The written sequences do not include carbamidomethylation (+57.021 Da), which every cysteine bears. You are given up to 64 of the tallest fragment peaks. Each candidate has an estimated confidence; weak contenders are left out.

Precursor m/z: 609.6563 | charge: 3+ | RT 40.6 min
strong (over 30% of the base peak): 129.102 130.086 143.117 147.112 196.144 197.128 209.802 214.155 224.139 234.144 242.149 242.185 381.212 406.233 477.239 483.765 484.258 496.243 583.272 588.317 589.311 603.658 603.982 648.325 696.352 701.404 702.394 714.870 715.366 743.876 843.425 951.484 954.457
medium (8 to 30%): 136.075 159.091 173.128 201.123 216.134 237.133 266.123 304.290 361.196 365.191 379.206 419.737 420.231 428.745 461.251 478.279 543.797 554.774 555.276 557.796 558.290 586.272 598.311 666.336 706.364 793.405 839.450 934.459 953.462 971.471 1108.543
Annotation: y1 at 147.112, y2 at 234.144, y3 at 381.212, y4 at 496.243, y5 at 583.272, y6 at 696.352, y7 at 843.425, y8 at 971.471, y9 at 1108.543, y9^2+ at 554.774, y12^2+ at 743.876, y13^2+ at 793.405, b2 at 242.149, b4 at 478.279, b7^2+ at 428.745, y1-18 at 129.102, y1-17 at 130.086, y2-18 at 216.134, y8-18 at 953.462, y8-17 at 954.457, y8-18^2+ at 477.239, y11-18^2+ at 666.336, b2-18 at 224.139, b4-17 at 461.251, b5-18 at 588.317, b5-17 at 589.311, b6-18 at 701.404, b6-17 at 702.394, b7-17 at 839.450, b7-18^2+ at 419.737, b7-17^2+ at 420.231, b8-18^2+ at 483.765, b8-17^2+ at 484.258, b9-17^2+ at 557.796, b12-18^2+ at 714.870, b12-17^2+ at 715.366, a2 at 214.155, precursor-18^3+ at 603.658, precursor-17^3+ at 603.982, internal LS-28 at 173.128, internal LS at 201.123, internal VH at 237.133, internal HQ at 266.123, internal VHQ at 365.191, internal HQI at 379.206, y9^2+ 13C at 555.276
Candidate: QLVHQIHQFLSDFSK
Confidence in the match: high, 99%
PTMs: none | Explained intensity: 76% | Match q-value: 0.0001 | From protein: peptidylprolyl isomerase (TGGT1_314100, S7W2F0) | Organism: Toxoplasma gondii | Precursor neutral mass: 1825.947 Da

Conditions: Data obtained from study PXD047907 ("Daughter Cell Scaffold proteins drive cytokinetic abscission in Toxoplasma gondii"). Source species: Toxoplasma gondii GT1. Experimental condition: material: tachyzoites. The sample was digested using trypsin. Measurements were performed with Q Exactive as the instrument.